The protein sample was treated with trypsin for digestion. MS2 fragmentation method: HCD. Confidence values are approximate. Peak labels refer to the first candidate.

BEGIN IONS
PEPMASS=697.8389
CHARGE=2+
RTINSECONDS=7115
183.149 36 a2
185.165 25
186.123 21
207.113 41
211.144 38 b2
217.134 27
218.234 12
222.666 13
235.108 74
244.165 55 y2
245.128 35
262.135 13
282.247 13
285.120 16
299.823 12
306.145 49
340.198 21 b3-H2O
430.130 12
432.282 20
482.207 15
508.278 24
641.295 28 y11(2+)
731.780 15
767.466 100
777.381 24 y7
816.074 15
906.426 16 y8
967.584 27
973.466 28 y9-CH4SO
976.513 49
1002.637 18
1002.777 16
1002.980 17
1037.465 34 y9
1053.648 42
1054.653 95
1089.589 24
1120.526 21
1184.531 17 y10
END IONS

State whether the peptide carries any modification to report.
Yes, this peptide has oxidation on M7.

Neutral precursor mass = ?
1393.663 Da = 2 × (m/z − 1.00728).

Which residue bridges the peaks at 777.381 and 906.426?
Peak-to-peak difference 129.045; matches glutamate (E), residue mass 129.043.

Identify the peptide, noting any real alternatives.
LPFMESM[+15.9949]GLEPK
Match confidence: firm, 99%